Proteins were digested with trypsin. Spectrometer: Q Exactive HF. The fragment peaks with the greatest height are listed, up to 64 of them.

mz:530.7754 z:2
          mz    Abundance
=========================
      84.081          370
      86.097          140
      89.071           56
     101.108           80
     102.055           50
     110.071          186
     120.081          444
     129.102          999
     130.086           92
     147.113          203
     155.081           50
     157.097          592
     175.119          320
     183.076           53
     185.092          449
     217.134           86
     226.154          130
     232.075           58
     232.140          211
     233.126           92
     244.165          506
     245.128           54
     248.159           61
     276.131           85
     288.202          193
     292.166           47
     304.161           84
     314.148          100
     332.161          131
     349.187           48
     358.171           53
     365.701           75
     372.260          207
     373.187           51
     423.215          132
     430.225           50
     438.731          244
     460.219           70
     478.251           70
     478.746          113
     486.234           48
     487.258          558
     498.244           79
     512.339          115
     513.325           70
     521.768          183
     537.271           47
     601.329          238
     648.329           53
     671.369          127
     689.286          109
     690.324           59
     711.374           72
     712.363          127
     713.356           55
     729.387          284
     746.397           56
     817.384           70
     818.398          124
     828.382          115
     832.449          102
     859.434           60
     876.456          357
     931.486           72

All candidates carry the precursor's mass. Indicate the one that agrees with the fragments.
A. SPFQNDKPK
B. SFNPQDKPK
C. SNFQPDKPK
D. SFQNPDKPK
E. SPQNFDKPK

A fits best. Count the b and y ions that match: 13 for A, 6 for B, 6 for C, 6 for D and 9 for E.

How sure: confident
Interpreted peaks:
Imm-K-17: 84.081
Imm-K: 101.108
Imm-F: 120.081
y1-18: 129.102
y1-17: 130.086
y1: 147.113
a2: 157.097
b2: 185.092
internal PF-28: 217.134
y2-18: 226.154
y2: 244.165
internal PF: 245.128
y5-18(2+): 292.166
b3-18: 314.148
b3: 332.161
internal NDK: 358.171
y3: 372.260
internal PFQ: 373.187
y7(2+): 438.731
b4: 460.219
y8-18(2+): 478.251
y8-17(2+): 478.746
y8(2+): 487.258
precursor-18(2+): 521.768
y5: 601.329
b6: 689.286
y6-18: 711.374
y6-17: 712.363
y6: 729.387
b7: 817.384
y7-17: 859.434
y7: 876.456